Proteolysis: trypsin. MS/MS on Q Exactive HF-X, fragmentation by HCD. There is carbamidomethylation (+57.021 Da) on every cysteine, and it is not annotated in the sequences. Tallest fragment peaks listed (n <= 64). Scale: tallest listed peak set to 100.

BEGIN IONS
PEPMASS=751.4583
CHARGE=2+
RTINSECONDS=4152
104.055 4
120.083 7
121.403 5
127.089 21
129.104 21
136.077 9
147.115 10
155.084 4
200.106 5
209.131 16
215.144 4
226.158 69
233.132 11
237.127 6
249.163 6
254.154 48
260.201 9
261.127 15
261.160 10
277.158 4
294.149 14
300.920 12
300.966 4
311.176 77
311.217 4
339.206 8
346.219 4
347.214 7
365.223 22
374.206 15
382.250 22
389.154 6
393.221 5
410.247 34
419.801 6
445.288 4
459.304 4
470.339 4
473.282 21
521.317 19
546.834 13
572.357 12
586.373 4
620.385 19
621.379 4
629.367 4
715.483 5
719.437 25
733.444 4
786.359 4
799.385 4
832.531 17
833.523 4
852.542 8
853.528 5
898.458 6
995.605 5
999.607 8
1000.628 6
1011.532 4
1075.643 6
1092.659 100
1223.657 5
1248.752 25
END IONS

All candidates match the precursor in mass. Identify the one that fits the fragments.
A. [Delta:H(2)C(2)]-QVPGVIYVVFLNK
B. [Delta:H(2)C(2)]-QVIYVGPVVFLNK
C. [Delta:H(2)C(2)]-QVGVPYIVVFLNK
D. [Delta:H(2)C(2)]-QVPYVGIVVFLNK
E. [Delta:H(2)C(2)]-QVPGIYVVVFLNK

C, that is, [Delta:H(2)C(2)]-QVGVPYIVVFLNK. The b and y ions that match come to 9 for A, 9 for B, 12 for C, 9 for D and 8 for E.

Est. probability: 90%
Matched peaks: y9 = 1092.659 | b3 = 311.176 | a2 = 226.158 | b2 = 254.154 | b4 = 410.247 | y11 = 1248.752 | a4 = 382.250 | y1-H2O = 129.104 | a1 = 127.089 | VPYI internal = 473.282 | y4 = 521.317 | y5 = 620.385 | PY internal = 261.127 | b3-NH3 = 294.149 | y9 2+ = 546.834 | PY-CO internal = 233.132 | y2 = 261.160 | y1 = 147.115 | imm(Y) = 136.077 | imm(F) = 120.083 | b2-NH3 = 237.127 | YI-CO internal = 249.163 | y9-NH3 = 1075.643 | b4-NH3 = 393.221 | y8 = 995.605 | YI internal = 277.158 | IVVF internal = 459.304 | b1 = 155.084 | VVF internal = 346.219